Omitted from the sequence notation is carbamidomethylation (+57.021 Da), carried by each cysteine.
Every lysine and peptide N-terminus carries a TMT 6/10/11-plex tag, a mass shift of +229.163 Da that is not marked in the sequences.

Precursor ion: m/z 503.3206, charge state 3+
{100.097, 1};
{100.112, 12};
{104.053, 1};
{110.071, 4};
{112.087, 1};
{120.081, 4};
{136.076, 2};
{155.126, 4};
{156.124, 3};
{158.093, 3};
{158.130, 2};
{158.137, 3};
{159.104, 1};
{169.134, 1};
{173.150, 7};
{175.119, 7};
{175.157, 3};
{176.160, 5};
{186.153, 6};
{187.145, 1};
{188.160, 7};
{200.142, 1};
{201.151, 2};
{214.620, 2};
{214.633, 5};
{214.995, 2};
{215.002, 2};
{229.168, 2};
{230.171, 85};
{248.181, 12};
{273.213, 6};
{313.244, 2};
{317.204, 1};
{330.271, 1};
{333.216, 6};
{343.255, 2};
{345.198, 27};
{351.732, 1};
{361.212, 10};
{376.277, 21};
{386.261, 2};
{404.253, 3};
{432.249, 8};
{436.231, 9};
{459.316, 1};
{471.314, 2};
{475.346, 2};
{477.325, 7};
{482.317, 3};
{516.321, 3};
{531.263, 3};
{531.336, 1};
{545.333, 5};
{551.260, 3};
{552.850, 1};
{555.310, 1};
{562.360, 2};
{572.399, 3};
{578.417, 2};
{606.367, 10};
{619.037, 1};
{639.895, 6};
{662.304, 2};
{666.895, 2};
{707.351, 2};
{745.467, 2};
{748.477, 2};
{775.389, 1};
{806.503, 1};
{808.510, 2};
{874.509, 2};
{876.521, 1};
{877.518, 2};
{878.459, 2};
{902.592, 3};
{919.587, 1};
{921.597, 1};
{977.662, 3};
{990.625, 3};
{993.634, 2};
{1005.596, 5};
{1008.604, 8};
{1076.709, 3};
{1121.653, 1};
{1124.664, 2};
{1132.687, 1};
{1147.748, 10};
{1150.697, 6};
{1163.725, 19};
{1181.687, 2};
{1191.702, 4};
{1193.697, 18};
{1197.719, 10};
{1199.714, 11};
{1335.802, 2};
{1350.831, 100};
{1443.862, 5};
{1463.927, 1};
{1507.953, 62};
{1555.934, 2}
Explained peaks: y1 +K at 376.277, y2 +T at 477.325, y3 +E at 606.367, y4^2 +K at 482.317, y5 +L at 1076.709, y6 +A at 1147.748, b1 +M at 361.212, b2 +A at 432.249, b3 +L at 545.333, b4 +K at 902.592, b5^2 +E at 516.321, b6 +T at 1132.687, y2-18 at 459.316, a1 at 333.216, a2 at 404.253, precursor at 1507.953, imm M at 104.053, cleaved tag at 230.171
Candidates:
#1 MALKETK (prob. 0.90)
Molecular formula: C59[13C]12H125N12[15N]3O17S | Error: -0.8 ppm | Explained intensity: 37% | Bonds covered: 6 of 6 | Source protein: Protein ENL (MLLT1, Q03111) | Neutral mass: 1506.940 Da

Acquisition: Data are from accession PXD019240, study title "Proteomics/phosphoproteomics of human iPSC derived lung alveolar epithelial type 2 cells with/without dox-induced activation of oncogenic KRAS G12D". Taxonomy: Homo sapiens. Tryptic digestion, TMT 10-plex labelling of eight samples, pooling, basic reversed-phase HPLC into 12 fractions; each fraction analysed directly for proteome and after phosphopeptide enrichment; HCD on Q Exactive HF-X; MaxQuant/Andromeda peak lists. Recorded for this sample: strain: iPSC line with NKX2-1 GFP and SFTPC tdTomato reporters; material: iPSC-derived alveolar epithelial type 2 cells; genotype: doxycycline-inducible KRAS G12D in AAVS1; extract: whole proteome; tmt mix: doxycycline vs vehicle. Enzyme: trypsin. The mass spectrometer was Q Exactive HF-X. Processing: isotope clusters collapsed and converted to charge 1; other peaks left as measured.